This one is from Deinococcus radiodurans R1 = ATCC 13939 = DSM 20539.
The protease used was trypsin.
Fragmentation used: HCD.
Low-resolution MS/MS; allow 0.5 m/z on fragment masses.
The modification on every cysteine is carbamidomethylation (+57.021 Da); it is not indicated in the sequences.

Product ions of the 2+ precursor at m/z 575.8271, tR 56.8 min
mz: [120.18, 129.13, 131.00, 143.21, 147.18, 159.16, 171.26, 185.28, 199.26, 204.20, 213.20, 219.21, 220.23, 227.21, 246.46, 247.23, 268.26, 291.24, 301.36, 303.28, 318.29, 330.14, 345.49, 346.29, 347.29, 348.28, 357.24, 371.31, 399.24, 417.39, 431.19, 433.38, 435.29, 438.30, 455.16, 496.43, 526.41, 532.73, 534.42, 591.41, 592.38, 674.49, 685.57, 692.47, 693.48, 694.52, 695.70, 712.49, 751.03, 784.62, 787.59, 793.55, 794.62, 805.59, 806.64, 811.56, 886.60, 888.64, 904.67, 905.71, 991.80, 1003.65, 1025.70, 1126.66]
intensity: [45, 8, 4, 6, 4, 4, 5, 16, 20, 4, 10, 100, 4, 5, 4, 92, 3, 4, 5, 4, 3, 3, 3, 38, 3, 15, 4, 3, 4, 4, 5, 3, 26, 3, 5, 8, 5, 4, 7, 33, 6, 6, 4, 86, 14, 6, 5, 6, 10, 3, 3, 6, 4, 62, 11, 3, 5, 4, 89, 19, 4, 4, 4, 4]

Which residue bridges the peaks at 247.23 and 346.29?
Observed difference: 99.06. Matching residue: valine (V). Residue mass: 99.07.

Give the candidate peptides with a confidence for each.
FVVITGVSGSGK
Estimated confidence: 99%

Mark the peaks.
147.18 y1 | 204.20 y2 | 291.24 y3 | 348.28 y4 | 435.29 y5 | 534.42 y6 | 591.41 y7 | 692.47 y8 | 805.59 y9 | 904.67 y10 | 1003.65 y11 | 247.23 b2 | 346.29 b3 | 129.13 y1-H2O | 417.39 y5-H2O | 674.49 y8-H2O | 787.59 y9-H2O | 886.60 y10-H2O | 219.21 a2 | 318.29 a3 | 592.38 y7 iso1 | 693.48 y8 iso1 | 806.64 y9 iso1 | 905.71 y10 iso1

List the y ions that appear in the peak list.
y1, y2, y3, y4, y5, y6, y7, y8, y9, y10 and y11.

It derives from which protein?
UvrABC system protein A (uvrA, Q46577), residues 27 to 38.

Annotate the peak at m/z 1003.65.
That peak, m/z 1003.65, is y11: the last 11 residues (VVITGVSGSGK), charge 1+.

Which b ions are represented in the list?
b2 and b3.